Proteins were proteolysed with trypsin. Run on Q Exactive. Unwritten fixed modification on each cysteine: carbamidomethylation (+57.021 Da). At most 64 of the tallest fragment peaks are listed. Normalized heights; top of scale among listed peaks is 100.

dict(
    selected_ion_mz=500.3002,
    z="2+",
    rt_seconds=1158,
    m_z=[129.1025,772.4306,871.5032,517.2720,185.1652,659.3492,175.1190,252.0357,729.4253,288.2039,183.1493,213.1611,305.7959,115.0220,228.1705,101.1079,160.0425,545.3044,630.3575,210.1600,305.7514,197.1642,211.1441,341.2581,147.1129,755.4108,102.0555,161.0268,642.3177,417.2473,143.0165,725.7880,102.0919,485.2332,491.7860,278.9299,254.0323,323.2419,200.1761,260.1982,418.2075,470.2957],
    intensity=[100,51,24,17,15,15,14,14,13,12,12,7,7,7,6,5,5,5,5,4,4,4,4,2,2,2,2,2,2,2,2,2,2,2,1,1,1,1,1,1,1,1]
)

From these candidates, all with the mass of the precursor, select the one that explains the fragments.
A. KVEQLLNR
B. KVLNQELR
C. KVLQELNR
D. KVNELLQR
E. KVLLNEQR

Candidate B. b and y ions matched in the spectrum: 4 for A, 9 for B, 6 for C, 4 for D and 6 for E.

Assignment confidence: 0.99
Fragment annotation: a1 (101.1079) | immonium E (102.0555) | y1 (175.1190) | a2 (200.1761) | b2-18 (210.1600) | b2-17 (211.1441) | b2 (228.1705) | y2 (288.2039) | b3-18 (323.2419) | b3 (341.2581) | y3 (417.2473) | int(LNQE) (485.2332) | prec-17(2+) (491.7860) | y4 (545.3044) | y5-17 (642.3177) | y5 (659.3492) | y6-17 (755.4108) | y6 (772.4306) | y7 (871.5032)